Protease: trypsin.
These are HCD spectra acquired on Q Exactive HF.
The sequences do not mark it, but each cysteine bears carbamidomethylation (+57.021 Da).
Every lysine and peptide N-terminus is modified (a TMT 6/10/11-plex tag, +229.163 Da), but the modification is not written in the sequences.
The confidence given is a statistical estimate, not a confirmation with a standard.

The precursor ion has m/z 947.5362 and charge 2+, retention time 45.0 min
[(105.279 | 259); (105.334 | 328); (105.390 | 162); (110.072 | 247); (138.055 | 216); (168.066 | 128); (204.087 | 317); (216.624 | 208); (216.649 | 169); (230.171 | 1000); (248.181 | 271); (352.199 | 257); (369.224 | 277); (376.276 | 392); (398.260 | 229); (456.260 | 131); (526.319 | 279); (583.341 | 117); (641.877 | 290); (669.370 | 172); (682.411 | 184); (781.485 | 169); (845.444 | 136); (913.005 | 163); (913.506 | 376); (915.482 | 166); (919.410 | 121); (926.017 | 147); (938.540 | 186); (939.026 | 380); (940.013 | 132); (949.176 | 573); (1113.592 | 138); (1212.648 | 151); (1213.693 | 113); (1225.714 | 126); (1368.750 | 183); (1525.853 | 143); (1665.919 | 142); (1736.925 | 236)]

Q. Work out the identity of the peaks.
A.
- 230.171: tag ion
- 939.026: precursor-NH3^2
- 526.319: b3
- 369.224: y3
- 352.199: y3-NH3
- 398.260: b2
- 938.540: precursor-H2O^2
- 682.411: b5
- 1368.750: y13
- 669.370: y6
- 781.485: b6
- 1212.648: y11
- 1525.853: b13
- 1113.592: y10
- 456.260: y4
- 1225.714: b10
- 583.341: b4

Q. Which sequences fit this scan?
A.
1. PAQGVVTTLENVSPPR	confident

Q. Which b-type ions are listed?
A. b2, b3, b4, b5, b6, b10 and b13.